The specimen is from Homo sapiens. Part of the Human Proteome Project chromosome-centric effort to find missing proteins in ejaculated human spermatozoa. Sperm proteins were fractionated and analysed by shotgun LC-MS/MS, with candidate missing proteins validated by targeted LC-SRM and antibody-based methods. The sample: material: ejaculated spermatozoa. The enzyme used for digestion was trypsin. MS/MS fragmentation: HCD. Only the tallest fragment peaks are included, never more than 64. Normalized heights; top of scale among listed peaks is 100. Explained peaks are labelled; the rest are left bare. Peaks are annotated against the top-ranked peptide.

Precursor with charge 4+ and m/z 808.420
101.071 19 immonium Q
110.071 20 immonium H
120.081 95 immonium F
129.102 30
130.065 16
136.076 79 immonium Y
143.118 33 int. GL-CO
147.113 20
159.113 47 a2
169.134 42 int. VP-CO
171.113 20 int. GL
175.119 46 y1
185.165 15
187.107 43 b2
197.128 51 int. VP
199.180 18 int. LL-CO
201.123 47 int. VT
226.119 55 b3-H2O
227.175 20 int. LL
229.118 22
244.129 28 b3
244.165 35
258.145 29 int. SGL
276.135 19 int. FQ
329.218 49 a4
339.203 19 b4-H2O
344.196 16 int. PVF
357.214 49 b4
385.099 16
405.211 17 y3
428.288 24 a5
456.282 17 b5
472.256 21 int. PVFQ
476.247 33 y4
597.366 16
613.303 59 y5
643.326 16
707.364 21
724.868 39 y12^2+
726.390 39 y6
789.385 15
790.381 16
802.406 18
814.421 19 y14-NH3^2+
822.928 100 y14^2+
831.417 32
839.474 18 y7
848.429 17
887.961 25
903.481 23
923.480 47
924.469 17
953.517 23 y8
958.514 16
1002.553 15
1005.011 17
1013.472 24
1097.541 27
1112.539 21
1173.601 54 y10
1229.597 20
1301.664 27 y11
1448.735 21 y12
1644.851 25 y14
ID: VSGLVVDTGHGVTYTVPVFQGYNLLHATER picked at isotope +1 (0.90)
Theoretical neutral mass: 3228.6568 Da | Protein: Actin-like protein 9 (ACTL9, Q8TC94) | Protein positions: 191-220 | Organism: Homo sapiens | Precursor neutral mass: 3229.651 Da (M+1 peak) | Order not shown by the fragments: V1-S2, V6-V16, P17-V18, G21-Y22, T28-E29